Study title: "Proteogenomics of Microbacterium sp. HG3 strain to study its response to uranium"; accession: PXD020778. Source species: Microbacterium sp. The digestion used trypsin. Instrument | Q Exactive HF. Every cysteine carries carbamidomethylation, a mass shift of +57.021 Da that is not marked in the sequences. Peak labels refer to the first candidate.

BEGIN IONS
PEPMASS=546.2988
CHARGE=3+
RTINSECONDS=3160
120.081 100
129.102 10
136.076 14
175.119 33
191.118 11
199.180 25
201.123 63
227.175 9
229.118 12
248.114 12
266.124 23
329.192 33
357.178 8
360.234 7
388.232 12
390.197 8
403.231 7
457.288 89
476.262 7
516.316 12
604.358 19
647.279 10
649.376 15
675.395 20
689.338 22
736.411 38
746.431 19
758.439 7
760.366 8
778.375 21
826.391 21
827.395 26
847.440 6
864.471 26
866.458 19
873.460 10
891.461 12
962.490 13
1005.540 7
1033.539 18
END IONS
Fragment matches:
  360.234 y3 +GRK
  457.288 y4 +P
  604.358 y5 +F
  675.395 y6 +A
  746.431 y7 +A
  778.375 b6
  891.461 b7 +L
  962.490 b8 +A
  1033.539 b9 +A
  129.102 y1-H2O
  647.279 b5-H2O
  760.366 b6-H2O
  1005.540 a9
  199.180 LL-CO internal
  227.175 LL internal
  120.081 Imm-F
  136.076 Imm-Y
Possible identities:
1) ESYRELLAAFPGRK (90%)
Molecular formula: C74H117N21O21; Theoretical neutral mass: 1635.8733 Da; Explained intensity: 48%; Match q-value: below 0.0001; Precursor neutral mass: 1635.875 Da